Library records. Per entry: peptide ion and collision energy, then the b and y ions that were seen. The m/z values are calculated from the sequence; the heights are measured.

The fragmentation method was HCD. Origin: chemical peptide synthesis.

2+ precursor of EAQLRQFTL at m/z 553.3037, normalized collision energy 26
132.102	41	y1+
201.087	14	b2+
233.150	100	y2+
329.146	23	b3+
332.692	1	y5++
363.698	5	b6++
380.218	6	y3+
437.233	13	b7++
442.230	5	b4+
453.264	15	y7++
487.756	40	b8++
488.782	3	y8++
508.277	6	y4+
598.331	18	b5+
664.378	58	y5+
726.389	27	b6+
777.462	62	y6+
873.458	77	b7+
905.520	43	y7+
974.505	29	b8+
976.557	4	y8+

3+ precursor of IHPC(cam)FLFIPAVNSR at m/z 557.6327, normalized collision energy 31
175.119	5	y1+
251.150	3	b2+
262.151	2	y2+
322.180	34	y6++
376.194	4	y3+
378.722	1	y7++
384.697	3	b6++
458.231	1	b7++
475.262	12	y4+
546.299	18	y5+
643.352	100	y6+
655.302	10	b5+
756.436	4	y7+
768.386	20	b6+
779.403	4	y13++
903.505	3	y8+
915.455	38	b7+
1028.539	7	b8+

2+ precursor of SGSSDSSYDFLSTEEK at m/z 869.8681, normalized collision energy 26
145.061	14	b2+
147.113	9	y1+
232.093	21	b3+
276.155	19	y2+
319.125	6	b4+
405.198	16	y3+
434.152	36	b5+
506.246	35	y4+
521.184	16	b6+
593.278	100	y5+
608.216	10	b7+
653.296	1	y11++
706.362	46	y6+
754.325	5	y13++
771.279	7	b8+
797.841	7	y14++
826.352	3	y15++
853.430	43	y7+
886.306	12	b9+
968.457	78	y8+
1033.375	10	b10+
1131.520	72	y9+
1146.459	9	b11+
1218.552	67	y10+
1233.491	3	b12+
1305.584	60	y11+
1420.611	27	y12+
1507.643	11	y13+
1594.676	1	y14+

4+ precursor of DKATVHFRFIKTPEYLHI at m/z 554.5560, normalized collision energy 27
132.102	13	y1+
244.129	16	b2+
269.161	9	y2+
315.166	7	b3+
382.245	2	y3+
386.205	44	y6++
416.214	2	b4+
436.729	10	y7++
448.591	7	b11+++
472.938	2	y11+++
482.273	23	b12+++
545.308	11	y4+
557.639	5	b14+++
567.647	6	y13+++
600.670	4	y14+++
608.335	7	b10++
634.353	28	y15+++
649.688	8	b16+++
658.032	100	y16+++
672.383	26	b11++
674.351	5	y5+
695.374	25	b17+++
700.730	3	y17+++
722.907	15	b12++
771.404	22	y6+
872.451	3	y7+